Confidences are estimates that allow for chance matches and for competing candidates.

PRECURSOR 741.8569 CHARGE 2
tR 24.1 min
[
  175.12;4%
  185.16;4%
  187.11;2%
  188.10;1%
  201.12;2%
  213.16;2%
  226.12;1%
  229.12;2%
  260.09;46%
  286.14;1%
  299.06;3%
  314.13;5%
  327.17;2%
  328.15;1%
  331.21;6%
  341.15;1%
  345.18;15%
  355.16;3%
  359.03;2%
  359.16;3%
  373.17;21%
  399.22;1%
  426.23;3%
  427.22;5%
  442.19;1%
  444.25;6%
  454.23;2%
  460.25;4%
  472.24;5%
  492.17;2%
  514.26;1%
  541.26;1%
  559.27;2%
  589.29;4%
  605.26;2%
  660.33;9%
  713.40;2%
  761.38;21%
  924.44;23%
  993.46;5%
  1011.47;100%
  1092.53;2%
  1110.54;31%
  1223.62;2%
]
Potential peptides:
* SGDLVSYTAEEGVR - 0.99
Chemical formula: C62H99N17O25
Monoisotopic mass: 1481.6998 Da
Mass error: -0.4 ppm
Matched intensity: 90%
Observed mass: 1481.699 Da
Residues whose order the peaks leave open: S1-D3, G12-V13
Peaks accounted for: 175.12 y1; 185.16 internal LV-CO; 187.11 internal VS; 201.12 internal DL-CO; 213.16 internal LV; 229.12 internal DL; 260.09 b3; 286.14 internal GDL; 331.21 y3; 345.18 a4; 355.16 b4-H2O; 373.17 b4; 444.25 a5; 454.23 b5-H2O; 460.25 y4; 472.24 b5; 541.26 b6-H2O; 559.27 b6; 589.29 y5; 660.33 y6; 761.38 y7; 924.44 y8; 993.46 y9-H2O; 1011.47 y9; 1092.53 y10-H2O; 1110.54 y10; 1223.62 y11

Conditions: organism=Nicotiana benthamiana. Conditions of this sample: material: leaf; treatment: biotin labelling; extract: streptavidin enrichment of biotinylated proteins. Peptides were produced with trypsin as the protease. Instrument = Q Exactive; fragmentation = HCD.